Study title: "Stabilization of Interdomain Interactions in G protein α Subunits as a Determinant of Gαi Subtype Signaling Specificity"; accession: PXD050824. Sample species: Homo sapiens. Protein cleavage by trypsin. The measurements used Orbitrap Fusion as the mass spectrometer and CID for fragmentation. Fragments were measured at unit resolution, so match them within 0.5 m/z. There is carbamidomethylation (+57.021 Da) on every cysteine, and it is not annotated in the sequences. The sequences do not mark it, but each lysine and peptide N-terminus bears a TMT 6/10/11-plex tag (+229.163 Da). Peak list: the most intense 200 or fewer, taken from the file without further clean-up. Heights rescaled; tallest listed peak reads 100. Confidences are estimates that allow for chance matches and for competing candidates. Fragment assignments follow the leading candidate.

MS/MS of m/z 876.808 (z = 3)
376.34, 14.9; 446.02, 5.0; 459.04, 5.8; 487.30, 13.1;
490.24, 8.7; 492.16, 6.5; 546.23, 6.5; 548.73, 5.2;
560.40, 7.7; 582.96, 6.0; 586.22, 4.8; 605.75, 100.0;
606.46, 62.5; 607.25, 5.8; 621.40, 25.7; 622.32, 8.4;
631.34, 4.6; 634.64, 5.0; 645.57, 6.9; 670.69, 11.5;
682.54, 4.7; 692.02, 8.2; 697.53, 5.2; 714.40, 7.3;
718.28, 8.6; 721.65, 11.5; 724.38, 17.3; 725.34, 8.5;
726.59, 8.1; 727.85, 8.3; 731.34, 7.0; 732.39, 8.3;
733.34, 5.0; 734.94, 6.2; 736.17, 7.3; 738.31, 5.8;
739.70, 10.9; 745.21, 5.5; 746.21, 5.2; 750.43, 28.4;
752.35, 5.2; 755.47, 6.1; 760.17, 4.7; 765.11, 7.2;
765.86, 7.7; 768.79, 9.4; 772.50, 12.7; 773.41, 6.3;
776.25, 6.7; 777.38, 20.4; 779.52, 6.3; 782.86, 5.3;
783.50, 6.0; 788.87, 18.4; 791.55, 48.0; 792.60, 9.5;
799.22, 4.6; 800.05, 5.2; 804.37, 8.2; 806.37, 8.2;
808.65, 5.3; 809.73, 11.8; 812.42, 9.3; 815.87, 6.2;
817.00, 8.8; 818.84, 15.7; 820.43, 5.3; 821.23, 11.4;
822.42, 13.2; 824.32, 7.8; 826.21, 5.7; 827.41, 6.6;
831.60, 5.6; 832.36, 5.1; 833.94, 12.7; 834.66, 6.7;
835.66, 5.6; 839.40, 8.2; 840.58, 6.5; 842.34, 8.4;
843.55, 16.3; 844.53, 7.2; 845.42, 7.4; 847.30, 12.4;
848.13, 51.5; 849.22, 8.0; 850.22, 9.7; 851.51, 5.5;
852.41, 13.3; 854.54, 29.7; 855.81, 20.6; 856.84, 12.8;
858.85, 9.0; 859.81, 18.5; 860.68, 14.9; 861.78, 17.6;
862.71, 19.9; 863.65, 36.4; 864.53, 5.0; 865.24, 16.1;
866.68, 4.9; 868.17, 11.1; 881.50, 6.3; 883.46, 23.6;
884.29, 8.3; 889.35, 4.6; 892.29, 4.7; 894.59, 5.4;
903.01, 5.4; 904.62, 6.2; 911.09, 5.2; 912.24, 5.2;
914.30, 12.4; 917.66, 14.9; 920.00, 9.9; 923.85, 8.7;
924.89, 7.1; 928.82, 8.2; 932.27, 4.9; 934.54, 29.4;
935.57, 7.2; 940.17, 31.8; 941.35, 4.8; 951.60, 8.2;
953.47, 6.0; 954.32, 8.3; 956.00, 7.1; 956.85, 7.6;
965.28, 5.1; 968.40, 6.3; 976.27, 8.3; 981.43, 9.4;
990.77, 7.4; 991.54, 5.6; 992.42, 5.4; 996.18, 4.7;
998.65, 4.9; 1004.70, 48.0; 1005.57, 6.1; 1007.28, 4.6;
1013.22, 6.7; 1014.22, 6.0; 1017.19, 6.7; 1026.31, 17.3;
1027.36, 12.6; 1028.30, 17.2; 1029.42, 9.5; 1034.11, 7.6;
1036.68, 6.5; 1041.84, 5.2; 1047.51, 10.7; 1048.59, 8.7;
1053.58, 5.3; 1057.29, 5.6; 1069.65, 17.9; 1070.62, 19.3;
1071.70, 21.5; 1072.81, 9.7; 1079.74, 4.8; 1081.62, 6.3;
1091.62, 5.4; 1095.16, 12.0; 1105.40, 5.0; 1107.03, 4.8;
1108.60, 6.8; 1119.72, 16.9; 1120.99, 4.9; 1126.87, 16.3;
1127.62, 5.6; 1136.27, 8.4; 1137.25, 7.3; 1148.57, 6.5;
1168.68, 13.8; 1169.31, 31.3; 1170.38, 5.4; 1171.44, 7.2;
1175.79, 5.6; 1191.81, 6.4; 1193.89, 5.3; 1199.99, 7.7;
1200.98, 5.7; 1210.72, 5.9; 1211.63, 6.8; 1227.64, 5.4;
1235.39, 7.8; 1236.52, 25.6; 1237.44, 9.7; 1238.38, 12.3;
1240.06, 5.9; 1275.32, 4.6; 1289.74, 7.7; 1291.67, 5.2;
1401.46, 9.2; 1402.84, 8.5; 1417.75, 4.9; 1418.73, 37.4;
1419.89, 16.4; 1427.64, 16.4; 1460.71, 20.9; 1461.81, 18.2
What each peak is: 376.34: y1+ +K, 490.24: y2+ +N, 621.40: y3+ +M, 750.43: y4+ +E, 863.65: y5+ +L, 934.54: y6+ +A, 1047.51: y7+ +L, 1289.74: y9+ +NQ, 1418.73: y10+ +E, 1071.70: y16++, 1136.27: y17++ +E, 487.30: b2+ +QE, 772.50: b4+ +ER, 1210.72: b8+, 605.75: b8++, 791.55: b11++ +ENQ, 848.13: b12++ +L, 883.46: b13++ +A, 940.17: b14++ +L, 1004.70: b15++ +E, 732.39: y4-H2O+, 622.32: y3+ isotope, 733.34: y4-H2O+ isotope, 773.41: b4+ isotope, 864.53: y5+ isotope, 935.57: y6+ isotope, 1048.59: y7+ isotope, 1419.89: y10+ isotope
Interpretation: QEERLPIDENQLALEMNK
Reliability: confident
Other candidates: none found
Modified residues: only the fixed ones
Intensity explained: 29%
Protein match: Neprilysin (MME, P08473)
Species: Homo sapiens
Stretches of unproven order: E3-R4, L5-D8, N10-Q11